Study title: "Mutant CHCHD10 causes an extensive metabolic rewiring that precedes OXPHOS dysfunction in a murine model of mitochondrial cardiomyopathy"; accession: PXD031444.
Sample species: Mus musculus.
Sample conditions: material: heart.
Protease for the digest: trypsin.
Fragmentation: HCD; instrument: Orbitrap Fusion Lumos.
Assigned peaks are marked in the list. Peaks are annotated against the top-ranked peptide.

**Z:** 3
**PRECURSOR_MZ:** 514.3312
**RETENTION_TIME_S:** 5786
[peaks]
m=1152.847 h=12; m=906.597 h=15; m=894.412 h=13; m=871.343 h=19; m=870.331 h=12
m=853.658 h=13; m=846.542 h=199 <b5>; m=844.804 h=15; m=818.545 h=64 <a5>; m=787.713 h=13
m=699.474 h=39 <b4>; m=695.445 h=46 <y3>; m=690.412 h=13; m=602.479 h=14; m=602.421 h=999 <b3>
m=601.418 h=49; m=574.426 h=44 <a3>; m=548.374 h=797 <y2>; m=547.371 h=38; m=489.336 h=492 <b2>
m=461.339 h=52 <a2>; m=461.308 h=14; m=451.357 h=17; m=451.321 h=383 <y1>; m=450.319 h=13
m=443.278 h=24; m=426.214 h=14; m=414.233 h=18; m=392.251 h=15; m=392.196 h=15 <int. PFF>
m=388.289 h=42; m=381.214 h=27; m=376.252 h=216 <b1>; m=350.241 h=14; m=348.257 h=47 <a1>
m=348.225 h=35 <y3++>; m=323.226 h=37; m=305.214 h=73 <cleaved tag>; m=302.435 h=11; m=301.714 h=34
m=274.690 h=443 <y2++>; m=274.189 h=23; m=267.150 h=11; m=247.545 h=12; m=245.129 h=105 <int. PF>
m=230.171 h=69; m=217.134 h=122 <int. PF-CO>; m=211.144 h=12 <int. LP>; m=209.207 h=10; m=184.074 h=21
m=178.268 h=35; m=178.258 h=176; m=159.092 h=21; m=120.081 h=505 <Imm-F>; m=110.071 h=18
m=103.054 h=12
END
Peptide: (+304.21)-AILPFFPK(+304.21)
Probability correct: 0.99
Elemental formula: C65[13C]14H123N11[15N]4O15
Theoretical neutral mass: 1539.9674 Da
Mass error: +2.8 ppm
Cleavages seen: 7 of 7
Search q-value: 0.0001